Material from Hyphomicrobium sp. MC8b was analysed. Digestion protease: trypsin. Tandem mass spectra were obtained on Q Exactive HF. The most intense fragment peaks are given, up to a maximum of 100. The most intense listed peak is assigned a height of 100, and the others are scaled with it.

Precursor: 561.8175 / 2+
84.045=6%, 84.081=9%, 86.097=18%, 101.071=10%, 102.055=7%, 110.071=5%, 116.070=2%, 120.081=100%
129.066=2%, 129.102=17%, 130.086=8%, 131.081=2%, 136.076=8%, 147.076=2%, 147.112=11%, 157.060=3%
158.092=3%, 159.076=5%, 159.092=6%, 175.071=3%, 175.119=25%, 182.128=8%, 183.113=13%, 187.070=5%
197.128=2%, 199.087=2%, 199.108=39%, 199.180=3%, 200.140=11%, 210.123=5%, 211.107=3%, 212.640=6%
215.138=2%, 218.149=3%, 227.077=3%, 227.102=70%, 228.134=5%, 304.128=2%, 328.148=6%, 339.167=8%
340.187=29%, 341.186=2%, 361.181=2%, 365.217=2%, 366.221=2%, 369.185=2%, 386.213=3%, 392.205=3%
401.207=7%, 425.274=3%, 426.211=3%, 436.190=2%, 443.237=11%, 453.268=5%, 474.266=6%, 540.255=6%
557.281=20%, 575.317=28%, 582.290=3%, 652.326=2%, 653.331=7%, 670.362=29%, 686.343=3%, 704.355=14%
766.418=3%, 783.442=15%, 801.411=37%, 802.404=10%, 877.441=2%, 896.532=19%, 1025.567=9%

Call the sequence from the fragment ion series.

Neutral mass 1121.620 Da (precursor m/z 561.8175, 2+).

y ladder, starting at 19.018 for water plus a proton, read from the C-terminus:
y1 175.119: +156.101 = R
y 386.213: +211.094 = possibly N + P
y 443.237: +57.024 = G
y 557.281: +114.044 = N
y 670.362: +113.081 = L/I
y 783.442: +113.080 = L/I
y 896.532: +113.090 = L/I
y 1025.567: +129.035 = E
The gap from the last y ion to the whole peptide (MH+) is 97.06, which corresponds to P

b series read N-terminus first; origin at a proton (1.007):
b2 227.102: +226.095 = possibly E + P
b3 340.187: +113.085 = L/I
b4 453.268: +113.081 = L/I

Putting the steps together: PELLLNG[211.094]R. This is not a full sequence. Any L could be I.

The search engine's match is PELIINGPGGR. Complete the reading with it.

- PGG: calculated 211.096, observed 211.094
The peptide's calculated mass is 1121.619 Da.

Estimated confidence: high
Marked peaks:
175.119	y1
386.213	y4
443.237	y5
557.281	y6
670.362	y7
783.442	y8
896.532	y9
1025.567	y10
227.102	b2
340.187	b3
453.268	b4
158.092	y1-NH3
369.185	y4-NH3
426.211	y5-NH3
540.255	y6-NH3
653.331	y7-NH3
766.418	y8-NH3
199.108	a2
425.274	a4
200.140	int(IN-CO)
228.134	int(IN)
84.045	E-H2O immonium
86.097	L/I immonium
102.055	E immonium